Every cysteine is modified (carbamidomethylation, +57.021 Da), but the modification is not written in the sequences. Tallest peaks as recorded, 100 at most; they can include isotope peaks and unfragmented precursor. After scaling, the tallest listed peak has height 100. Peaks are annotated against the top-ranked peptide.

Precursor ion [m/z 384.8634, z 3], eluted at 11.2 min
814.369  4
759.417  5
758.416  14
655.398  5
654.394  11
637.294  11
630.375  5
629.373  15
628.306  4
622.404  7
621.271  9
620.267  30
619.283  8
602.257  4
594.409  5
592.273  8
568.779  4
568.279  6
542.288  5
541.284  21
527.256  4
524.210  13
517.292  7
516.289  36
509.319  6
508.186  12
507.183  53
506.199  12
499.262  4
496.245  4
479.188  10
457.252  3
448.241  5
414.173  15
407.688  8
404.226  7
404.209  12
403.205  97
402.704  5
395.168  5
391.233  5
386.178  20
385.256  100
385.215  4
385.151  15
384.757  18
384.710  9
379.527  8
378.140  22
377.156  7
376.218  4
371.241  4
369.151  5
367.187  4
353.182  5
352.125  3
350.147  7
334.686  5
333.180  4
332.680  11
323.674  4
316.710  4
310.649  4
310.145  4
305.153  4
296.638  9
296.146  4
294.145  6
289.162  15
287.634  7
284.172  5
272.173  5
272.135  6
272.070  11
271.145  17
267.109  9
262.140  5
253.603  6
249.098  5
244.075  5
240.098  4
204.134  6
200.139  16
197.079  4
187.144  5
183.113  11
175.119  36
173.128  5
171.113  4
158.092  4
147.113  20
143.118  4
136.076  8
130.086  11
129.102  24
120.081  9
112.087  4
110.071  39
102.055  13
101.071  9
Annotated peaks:
m/z 403.205: y3
m/z 507.183: b4-17
m/z 110.071: Imm-H
m/z 516.289: y4
m/z 175.119: y1
m/z 620.267: b5-17
m/z 378.140: b3-17
m/z 289.162: y2
m/z 629.373: y5
m/z 758.416: y6
m/z 102.055: Imm-E
m/z 524.210: b4
m/z 506.199: b4-18
m/z 508.186: b4-17 iso1
m/z 404.209: y3 iso1
m/z 637.294: b5
m/z 101.071: a1
m/z 621.271: b5-17 iso1
m/z 267.109: internal EH
m/z 619.283: b5-18
m/z 377.156: b3-18
m/z 517.292: y4 iso1
m/z 253.603: b4-18^2
m/z 272.135: y2-17
m/z 448.241: y7^2
m/z 630.375: y5 iso1
m/z 759.417: y6 iso1
m/z 249.098: internal EH-18
m/z 395.168: b3
m/z 158.092: y1-17
m/z 310.145: b5-18^2
m/z 112.087: Imm-R-17
m/z 240.098: b2-18
m/z 499.262: y4-17
Suggested sequence: QEHELINNR (firm)
Molecular formula: C47H77N17O17; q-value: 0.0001; Observed mass: 1151.568 Da

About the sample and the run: The proteins were cleaved with trypsin. The measurements used Orbitrap Exploris 480 as the mass spectrometer and HCD for fragmentation.